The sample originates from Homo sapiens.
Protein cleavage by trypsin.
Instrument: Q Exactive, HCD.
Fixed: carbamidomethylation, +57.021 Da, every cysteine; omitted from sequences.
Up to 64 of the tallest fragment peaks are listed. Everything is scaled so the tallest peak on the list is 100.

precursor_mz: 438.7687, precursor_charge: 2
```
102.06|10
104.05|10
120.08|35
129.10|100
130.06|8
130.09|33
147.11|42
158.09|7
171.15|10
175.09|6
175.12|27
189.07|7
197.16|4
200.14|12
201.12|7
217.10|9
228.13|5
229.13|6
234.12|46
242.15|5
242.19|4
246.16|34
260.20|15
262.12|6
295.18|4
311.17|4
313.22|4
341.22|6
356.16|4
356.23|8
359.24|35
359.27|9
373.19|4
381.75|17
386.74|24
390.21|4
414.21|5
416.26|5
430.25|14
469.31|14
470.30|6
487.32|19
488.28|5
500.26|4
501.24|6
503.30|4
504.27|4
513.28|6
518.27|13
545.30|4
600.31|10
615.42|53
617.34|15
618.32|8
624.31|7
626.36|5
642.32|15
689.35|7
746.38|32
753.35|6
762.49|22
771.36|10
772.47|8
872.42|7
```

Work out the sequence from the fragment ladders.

Precursor record: m/z 438.7687 | charge 2+ | neutral mass 875.523 Da.

The y-ion series, read from the C-terminus, with a start of 19.018 (water plus a proton):
y1 147.11: +128.09 = K
y2 260.20: +113.09 = L/I
y3 359.27: +99.07 = V
y4 487.32: +128.05 = Q
y5 615.42: +128.10 = K
y6 762.49: +147.07 = F
Step from the final y ion to the whole peptide (MH+): 114.04 = N

b series, read from the N-terminus, starting from a proton (1.007):
b2 262.12: +261.11 = a mass that would fit F + N
b3 390.21: +128.09 = K
b4 518.27: +128.06 = Q
b5 617.34: +99.07 = V
Spacing between the final b ion and MH+ minus water: 241.18 = a mass that would fit K + L/I

Matched peptide: NFKQVLK. Calculated mass: 875.523 Da. The steps do not tell L from I, so the letters chosen there are not shown by the ladders.

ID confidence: 0.99
Fragment matches: y1 at 147.11, y2 at 260.20, y3 at 359.27, y4 at 487.32, y5 at 615.42, y6 at 762.49, y6(2+) at 381.75, b2 at 262.12, b3 at 390.21, b4 at 518.27, b5 at 617.34, y1-18 at 129.10, y1-17 at 130.09, y2-18 at 242.19, y4-18 at 469.31, y4-17 at 470.30, b3-17 at 373.19, b4-18 at 500.26, b4-17 at 501.24, b5-17 at 600.31, a2 at 234.12, prec-17(2+) at 430.25, internal QV-28 at 200.14, internal QV at 228.13, internal QVL at 341.22, internal KQV at 356.23, internal FKQV at 503.30, Imm-F at 120.08